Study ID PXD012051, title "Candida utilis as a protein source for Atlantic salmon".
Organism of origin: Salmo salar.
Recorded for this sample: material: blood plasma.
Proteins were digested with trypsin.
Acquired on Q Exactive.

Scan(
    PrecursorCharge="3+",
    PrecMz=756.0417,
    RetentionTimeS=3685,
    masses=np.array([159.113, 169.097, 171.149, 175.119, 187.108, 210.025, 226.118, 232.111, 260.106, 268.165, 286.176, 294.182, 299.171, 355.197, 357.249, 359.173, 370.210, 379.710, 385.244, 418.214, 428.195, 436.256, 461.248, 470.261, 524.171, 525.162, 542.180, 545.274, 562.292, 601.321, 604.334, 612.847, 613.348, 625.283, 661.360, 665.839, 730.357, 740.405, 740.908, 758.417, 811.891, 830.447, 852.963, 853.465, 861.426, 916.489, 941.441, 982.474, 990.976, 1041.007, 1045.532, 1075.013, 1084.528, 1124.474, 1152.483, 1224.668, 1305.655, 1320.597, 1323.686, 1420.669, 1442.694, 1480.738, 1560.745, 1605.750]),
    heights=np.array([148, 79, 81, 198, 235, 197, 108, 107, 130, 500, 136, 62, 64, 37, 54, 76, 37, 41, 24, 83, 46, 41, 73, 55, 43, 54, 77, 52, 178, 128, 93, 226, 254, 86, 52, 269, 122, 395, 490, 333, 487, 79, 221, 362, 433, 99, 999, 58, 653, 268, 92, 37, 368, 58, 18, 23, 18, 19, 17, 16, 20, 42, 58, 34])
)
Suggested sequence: VSVVC[Carbamidomethyl]VYEERESAPVTGTQR (high, 99%)
Formula: C95H156N28O34S; Monoisotopic mass: 2265.1059 Da; Mass error: -1.2 ppm; Matched intensity: 63%; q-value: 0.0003; Order not shown by the fragments: V1-S2, S12-A13, G17-T18
Labelled peaks: 941.441 y16^2, 990.976 y17^2, 268.165 b3-18, 811.891 y14^2, 861.426 y15^2, 740.405 y7-18, 758.417 y7, 665.839 y12^2, 187.108 b2, 175.119 y1, 562.292 y5, 159.113 a2, 286.176 b3, 260.106 int VC[Carbamidomethyl], 601.321 y11^2, 730.357 y13^2, 232.111 int VC[Carbamidomethyl]-28, 916.489 y9, 1045.532 y10, 169.097 b2-18, 359.173 int VVC[Carbamidomethyl], 461.248 y4, 982.474 b18^2, 357.249 a4, 661.360 y6, 545.274 b5, 379.710 y7^2, 355.197 int SAPV, 1075.013 y19-18^2, 1605.750 b14, 385.244 b4, 1442.694 y13-17